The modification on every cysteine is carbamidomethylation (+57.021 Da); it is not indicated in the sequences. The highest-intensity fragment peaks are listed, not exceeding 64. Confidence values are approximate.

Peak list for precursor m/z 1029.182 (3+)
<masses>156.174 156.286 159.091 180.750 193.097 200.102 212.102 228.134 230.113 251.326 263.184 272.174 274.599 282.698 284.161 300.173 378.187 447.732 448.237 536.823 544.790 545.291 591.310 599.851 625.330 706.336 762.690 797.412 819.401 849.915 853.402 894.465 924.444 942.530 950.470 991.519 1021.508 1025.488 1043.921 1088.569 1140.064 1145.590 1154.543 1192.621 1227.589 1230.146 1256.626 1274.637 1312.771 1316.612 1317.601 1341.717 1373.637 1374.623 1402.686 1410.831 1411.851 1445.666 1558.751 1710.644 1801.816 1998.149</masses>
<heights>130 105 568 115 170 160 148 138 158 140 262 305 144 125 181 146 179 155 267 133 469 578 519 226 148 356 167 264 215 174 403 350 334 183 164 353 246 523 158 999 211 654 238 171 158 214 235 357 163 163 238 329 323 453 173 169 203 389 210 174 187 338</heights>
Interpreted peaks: W immonium 159.091 | y9+ 1025.488 | y5+ 591.310 | y12+ 1374.623 | y7+ 853.402 | y13+ 1445.666 | y6+ 706.336 | y8+ 924.444 | b14+ 1341.717 | y10+ 1154.543 | y11+ 1317.601 | y14+ 1558.751 | y16+ 1801.816 | internal ASA 230.113 | internal ASA-H2O 212.102
Matches:
#1 GPLINASAVLGYQGWLAGYQ[+0.9840]TAFDTQQSK, probability 90%
PTMs: deamidation on Q20; Formula: C140H209N35O44; Monoisotopic mass: 3084.5193 Da; Cleavages seen: 12 of 28; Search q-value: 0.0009; Protein's organism: Drosophila melanogaster; Observed mass: 3084.524 Da; Order taken from the database: G1-Q13, T25-K29

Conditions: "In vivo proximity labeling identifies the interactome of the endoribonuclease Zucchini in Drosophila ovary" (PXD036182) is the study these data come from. Biological source: Drosophila melanogaster. Experimental condition: material: ovary; extract: streptavidin-enriched biotinylated peptides. enzyme=trypsin. For these measurements the instrument was Orbitrap Eclipse and fragmentation was done by HCD.